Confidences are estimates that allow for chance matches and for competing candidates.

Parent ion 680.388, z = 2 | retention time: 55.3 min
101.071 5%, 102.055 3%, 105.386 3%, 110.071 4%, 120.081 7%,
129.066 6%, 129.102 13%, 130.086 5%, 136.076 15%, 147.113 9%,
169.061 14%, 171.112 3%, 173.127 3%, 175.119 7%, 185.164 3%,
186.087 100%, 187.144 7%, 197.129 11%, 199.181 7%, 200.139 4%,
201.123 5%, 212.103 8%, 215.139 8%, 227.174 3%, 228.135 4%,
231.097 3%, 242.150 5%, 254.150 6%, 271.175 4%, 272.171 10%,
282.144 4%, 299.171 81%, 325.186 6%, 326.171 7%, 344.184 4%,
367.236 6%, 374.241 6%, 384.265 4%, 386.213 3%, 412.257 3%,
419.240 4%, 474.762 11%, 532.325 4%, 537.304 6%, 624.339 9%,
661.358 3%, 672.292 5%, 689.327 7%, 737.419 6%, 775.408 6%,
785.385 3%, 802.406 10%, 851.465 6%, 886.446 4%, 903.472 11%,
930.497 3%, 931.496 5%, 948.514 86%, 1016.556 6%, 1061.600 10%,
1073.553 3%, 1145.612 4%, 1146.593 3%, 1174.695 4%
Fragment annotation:
147.11	y1
374.24	y3
537.30	y4
624.34	y5
737.42	y6
851.47	y7
948.51	y8
474.76	y8 2+
1061.60	y9
1174.70	y10
186.09	b2
299.17	b3
412.26	b4
129.10	y1-H2O
130.09	y1-NH3
930.50	y8-H2O
931.50	y8-NH3
169.06	b2-NH3
282.14	b3-NH3
271.18	a3
173.13	internal-LS-CO
199.18	internal-LL-CO
200.14	internal-NL-CO
201.12	internal-LS
212.10	internal-PN
227.17	internal-LL
228.14	internal-NL
242.15	internal-QL
325.19	internal-LPN
689.33	internal-PNLSYN
101.07	immonium Q
136.08	immonium Y
Peptide candidates: {"GQLLPNLSYNIK": "medium, 65%", "GQLLPNLSYNLK": "very low, 30%"}
Measured neutral mass: 1358.761 Da

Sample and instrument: In terms of species, the sample is from Maribacter sp. MAR_2009_72. Conditions of this sample: strain: MAR_2009_72 (DSM 29384); material: cells; medium: HaHa_100V with 0.3 g/L casamino acids; treatment: galactose; dose: 2 g/L; time: harvest at OD600 0.25. Proteins were cut into peptides with trypsin. Instrument and fragmentation method: Q Exactive HF, HCD.